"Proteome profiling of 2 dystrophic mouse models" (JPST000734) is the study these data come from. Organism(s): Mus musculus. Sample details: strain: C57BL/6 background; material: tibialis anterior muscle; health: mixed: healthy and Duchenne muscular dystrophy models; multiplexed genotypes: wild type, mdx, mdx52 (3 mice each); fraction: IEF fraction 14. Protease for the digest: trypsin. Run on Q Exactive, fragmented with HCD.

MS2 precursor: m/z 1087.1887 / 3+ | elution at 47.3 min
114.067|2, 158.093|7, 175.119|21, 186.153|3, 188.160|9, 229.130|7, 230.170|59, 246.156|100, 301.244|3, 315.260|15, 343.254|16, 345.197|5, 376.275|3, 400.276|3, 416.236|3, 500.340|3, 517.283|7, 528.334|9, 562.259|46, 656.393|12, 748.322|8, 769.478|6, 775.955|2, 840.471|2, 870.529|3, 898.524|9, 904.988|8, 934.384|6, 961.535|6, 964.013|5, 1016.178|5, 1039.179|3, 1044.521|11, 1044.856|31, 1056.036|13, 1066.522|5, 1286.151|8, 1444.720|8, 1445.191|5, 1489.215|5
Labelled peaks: 175.119 -> y1 | 246.156 -> y2 | 562.259 -> y6 | 748.322 -> y8 | 934.384 -> y10 | 343.254 -> b1 | 400.276 -> b2 | 528.334 -> b3 | 656.393 -> b4 | 769.478 -> b5 | 898.524 -> b6 | 158.093 -> y1-17 | 229.130 -> y2-17 | 315.260 -> a1 | 500.340 -> a3 | 870.529 -> a6 | 230.170 -> intact tag
Peptide matches:
#1 (tmt)-IGQQIEM(ox)EM(ox)K(tmt)EELFEGEADGSGDAR: 90%
Mods: a TMT 6/10/11-plex tag on the N-terminus, oxidation on M7, oxidation on M9 and a TMT 6/10/11-plex tag on K10
Monoisotopic mass: 3258.5426 Da
Bonds covered: 11 of 24
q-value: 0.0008
From protein: Isoform 3 of Titin (Ttn, A2ASS6-3)
Position in protein: 3404-3428
Protein's organism: Mus musculus
Order taken from the database: M7-E15, G16-E17, A18-D19, G20-D23